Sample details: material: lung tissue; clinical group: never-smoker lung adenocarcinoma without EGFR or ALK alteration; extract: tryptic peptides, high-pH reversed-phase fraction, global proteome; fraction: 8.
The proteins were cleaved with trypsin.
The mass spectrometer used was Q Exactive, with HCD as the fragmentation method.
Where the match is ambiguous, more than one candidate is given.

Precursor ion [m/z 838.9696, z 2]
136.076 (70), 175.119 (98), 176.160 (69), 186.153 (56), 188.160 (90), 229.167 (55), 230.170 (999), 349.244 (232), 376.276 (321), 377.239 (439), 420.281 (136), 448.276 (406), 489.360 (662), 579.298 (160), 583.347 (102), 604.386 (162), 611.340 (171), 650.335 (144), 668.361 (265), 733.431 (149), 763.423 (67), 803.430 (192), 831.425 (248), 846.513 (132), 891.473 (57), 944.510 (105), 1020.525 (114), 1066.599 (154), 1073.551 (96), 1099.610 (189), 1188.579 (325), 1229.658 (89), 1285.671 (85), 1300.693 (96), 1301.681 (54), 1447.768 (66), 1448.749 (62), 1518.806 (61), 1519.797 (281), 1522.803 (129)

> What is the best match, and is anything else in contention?
[+229.1629]-FAYGYIEDLK[+229.1629] [secure]

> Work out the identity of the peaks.
136.076: immonium Y
230.170: tag ion
349.244: a1
376.276: y1
377.239: b1
420.281: a2
448.276: b2
489.360: y2
583.347: a3
604.386: y3
611.340: b3
668.361: b4
733.431: y4
803.430: a5
831.425: b5
846.513: y5
944.510: b6
1066.599: y7
1073.551: b7
1188.579: b8
1229.658: y8
1300.693: y9

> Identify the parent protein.
Leukocyte elastase inhibitor (SERPINB1, P30740), residues 204 to 213.

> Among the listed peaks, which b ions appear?
b1, b2, b3, b4, b5, b6, b7 and b8.

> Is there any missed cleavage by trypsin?
Zero.

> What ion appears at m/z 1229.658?
At m/z 1229.658 the ion is y8, which denotes the last 8 residues (YGYIEDLK), charge 1+.